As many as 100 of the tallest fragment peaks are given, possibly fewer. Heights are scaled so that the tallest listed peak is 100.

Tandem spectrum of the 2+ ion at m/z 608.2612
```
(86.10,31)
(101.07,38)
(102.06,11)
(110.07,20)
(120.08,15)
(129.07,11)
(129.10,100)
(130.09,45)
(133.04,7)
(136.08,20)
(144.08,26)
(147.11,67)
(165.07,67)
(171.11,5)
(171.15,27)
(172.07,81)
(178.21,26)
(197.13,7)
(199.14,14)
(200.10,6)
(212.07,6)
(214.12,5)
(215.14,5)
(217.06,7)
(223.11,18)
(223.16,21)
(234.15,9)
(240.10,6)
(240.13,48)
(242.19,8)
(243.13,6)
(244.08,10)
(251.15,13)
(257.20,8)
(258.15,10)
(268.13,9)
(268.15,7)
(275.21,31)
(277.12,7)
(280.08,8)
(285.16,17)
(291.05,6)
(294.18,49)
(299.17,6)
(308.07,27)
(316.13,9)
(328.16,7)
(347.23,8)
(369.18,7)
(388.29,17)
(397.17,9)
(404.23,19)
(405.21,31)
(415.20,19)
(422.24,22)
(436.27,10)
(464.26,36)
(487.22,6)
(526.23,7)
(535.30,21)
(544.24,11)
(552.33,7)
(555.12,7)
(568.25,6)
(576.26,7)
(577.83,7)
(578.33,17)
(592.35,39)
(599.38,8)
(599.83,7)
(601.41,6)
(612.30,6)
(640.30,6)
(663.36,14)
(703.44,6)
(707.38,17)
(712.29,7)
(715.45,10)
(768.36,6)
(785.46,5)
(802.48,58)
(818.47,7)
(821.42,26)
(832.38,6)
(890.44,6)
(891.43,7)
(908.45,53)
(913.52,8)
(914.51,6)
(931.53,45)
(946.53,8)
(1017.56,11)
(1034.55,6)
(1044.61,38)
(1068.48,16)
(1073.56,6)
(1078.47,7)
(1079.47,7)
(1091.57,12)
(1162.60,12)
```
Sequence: M(ox)C(cam)SNDGLQFK
Reliability: secure
Mass error: +1.5 ppm
Intensity explained: 37%
Bond coverage: 8 of 9
Precursor neutral mass: 1214.508 Da
Residues whose order the peaks leave open: G6-L7
Fragment assignments: 86.10 immonium L/I, 101.07 immonium Q, 120.08 immonium F, 129.10 y1-H2O, 130.09 y1-NH3, 133.04 immonium C(cam), 147.11 y1, 244.08 b2-CH4SO, 280.08 a2, 294.18 y2, 299.17 internal-GLQ, 308.07 b2, 404.23 y3-H2O, 405.21 y3-NH3, 422.24 y3, 526.23 y9-NH3++, 576.26 prec-CH4SO++, 592.35 y5, 707.38 y6, 821.42 y7, 890.44 y8-H2O, 891.43 y8-NH3, 908.45 y8, 1068.48 y9

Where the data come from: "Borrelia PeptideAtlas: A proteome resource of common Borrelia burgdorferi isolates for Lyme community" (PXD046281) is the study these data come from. The specimen is from Borreliella burgdorferi. Sample conditions: run type: fraction series; strain: B31-5A4; extract: total proteome, high pH reversed-phase fractionation; fraction: fraction 11.